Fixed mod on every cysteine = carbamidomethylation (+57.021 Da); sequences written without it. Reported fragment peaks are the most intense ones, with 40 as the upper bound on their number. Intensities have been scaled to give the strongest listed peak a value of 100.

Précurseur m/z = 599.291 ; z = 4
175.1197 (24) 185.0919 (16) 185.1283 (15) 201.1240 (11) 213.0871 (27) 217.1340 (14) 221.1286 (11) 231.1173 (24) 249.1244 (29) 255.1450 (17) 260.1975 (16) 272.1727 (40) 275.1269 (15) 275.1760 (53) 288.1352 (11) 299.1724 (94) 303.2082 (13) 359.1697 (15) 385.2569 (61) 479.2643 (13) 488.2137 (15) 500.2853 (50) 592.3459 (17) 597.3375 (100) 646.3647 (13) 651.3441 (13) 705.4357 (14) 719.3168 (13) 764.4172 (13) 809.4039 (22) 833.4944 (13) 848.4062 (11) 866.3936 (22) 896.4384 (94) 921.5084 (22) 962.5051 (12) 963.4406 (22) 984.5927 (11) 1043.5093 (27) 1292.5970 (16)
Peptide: AGFTEPFGFYHVDITDPDLPR
Probability correct: 90%
PTMs: none
Molecular formula: C112H156N26O33
Intensity explained: 57%
Bonds covered: 6 of 20
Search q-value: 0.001
Organism: Bombyx mori
Fragment ions:
mz,ion
175.1197,y1
272.1727,y2
385.2569,y3
500.2853,y4
597.3375,y5
299.1724,y5++
896.4384,y15++
255.1450,y2-NH3
359.1697,b4-H2O
488.2137,b5-H2O
185.0919,int(DP-CO)
213.0871,int(DP)
221.1286,int(FT-CO)
249.1244,int(FT)

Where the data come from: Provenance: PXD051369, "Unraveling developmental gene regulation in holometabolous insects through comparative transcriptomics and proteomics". This sample is of Bombyx mori origin. Sample details: material: whole animal; time: pupa, day 3 post-pupation; stage: pupa. Protease for the digest: trypsin. Spectra were recorded on Orbitrap Exploris 480 using HCD fragmentation.